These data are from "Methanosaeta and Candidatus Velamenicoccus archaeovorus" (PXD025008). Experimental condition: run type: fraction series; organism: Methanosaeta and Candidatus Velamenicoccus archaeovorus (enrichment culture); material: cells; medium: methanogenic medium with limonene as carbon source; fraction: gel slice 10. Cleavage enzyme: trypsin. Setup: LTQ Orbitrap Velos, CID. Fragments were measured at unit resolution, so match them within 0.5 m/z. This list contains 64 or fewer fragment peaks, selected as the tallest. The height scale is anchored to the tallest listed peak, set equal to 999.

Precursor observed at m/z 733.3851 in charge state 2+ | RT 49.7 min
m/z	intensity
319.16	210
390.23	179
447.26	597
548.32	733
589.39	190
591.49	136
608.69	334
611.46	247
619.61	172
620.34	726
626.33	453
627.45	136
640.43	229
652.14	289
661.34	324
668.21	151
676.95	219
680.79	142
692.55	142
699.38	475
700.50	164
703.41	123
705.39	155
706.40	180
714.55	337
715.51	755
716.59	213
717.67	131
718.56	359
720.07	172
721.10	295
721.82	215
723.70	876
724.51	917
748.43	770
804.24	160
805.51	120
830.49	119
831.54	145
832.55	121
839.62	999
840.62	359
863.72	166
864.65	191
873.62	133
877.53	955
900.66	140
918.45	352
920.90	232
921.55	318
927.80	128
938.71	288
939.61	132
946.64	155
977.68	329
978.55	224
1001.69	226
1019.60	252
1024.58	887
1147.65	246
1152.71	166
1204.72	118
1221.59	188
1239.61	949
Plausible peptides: {"LISQFESLTGAGSR": "near certain"}
Chemical formula: C63H104N18O22; Monoisotopic mass: 1464.7573 Da; Precursor error: -1.1 ppm; Explained intensity: 46%; Bonds covered: 12 of 13; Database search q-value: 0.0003; Observed mass: 1464.756 Da; Order not shown by the fragments: S13-R14
Peak annotations:
mz,ion
319.16,y3
390.23,y4
447.26,y5
548.32,y6
661.34,y7
748.43,y8
877.53,y9
1024.58,y10
1152.71,y11
1239.61,y12
620.34,y12++
676.95,y13++
589.39,b5
718.56,b6
805.51,b7
918.45,b8
1019.60,b9
1147.65,b11
1204.72,b12
1221.59,y12-H2O
724.51,precursor-H2O++